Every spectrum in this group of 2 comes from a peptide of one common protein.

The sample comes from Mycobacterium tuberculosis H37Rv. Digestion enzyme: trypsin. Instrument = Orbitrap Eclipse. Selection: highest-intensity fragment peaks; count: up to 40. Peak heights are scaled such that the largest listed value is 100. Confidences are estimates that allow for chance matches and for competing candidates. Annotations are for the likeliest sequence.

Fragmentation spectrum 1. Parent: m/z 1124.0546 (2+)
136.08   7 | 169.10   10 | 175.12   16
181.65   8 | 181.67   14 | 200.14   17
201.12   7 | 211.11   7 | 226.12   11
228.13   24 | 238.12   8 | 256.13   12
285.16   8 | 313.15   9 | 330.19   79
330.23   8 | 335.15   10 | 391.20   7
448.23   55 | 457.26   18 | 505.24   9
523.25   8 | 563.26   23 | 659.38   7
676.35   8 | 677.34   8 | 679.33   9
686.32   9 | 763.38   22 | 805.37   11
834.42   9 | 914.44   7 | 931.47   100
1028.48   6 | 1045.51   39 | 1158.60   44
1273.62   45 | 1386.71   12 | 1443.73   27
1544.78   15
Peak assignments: 136.08 is imm. Y | 169.10 is int PA | 175.12 is y1 | 200.14 is a2 | 201.12 is int SI | 211.11 is b2-NH3 | 226.12 is int GPA | 228.13 is b2 | 238.12 is int PAS-H2O | 256.13 is int PAS | 285.16 is b3 | 313.15 is int GPAS | 335.15 is y2 | 448.23 is y3 | 523.25 is b6-NH3 | 563.26 is y4 | 676.35 is y5 | 686.32 is b7-NH3 | 763.38 is y6 | 834.42 is y7 | 914.44 is y8-NH3 | 931.47 is y8 | 1028.48 is y9-NH3 | 1045.51 is y9 | 1158.60 is y10 | 1273.62 is y11 | 1386.71 is y12 | 1443.73 is y13 | 1544.78 is y14
Ranked matches:
1. NLGPASYTGLDLNPASIDLC(cam)R	99%

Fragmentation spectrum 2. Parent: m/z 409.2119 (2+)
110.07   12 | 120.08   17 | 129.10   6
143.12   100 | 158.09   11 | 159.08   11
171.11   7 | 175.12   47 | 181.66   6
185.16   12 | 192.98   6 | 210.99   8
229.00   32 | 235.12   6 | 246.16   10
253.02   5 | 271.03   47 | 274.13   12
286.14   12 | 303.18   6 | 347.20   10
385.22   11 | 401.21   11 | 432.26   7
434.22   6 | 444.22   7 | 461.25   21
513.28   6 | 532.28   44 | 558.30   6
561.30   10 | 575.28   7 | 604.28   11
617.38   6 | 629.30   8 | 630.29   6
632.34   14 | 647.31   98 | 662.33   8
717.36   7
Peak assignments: 143.12 is a2 | 158.09 is y1-NH3 | 171.11 is b2 | 175.12 is y1 | 246.16 is y2 | 286.14 is b3 | 347.20 is y3 | 444.22 is y4-NH3 | 461.25 is y4 | 532.28 is y5 | 629.30 is y6-H2O | 630.29 is y6-NH3 | 647.31 is y6
Ranked matches:
1. GLDANTAR	99%

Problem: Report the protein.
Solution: Probable methyltransferase (Rv1523, Q50584).

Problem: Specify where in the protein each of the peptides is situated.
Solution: NLGPASYTGLDLNPASIDLCR (181-201), GLDANTAR (296-303).

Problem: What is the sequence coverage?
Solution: The peptides cover 29 of the 347 residues, i.e. 8%.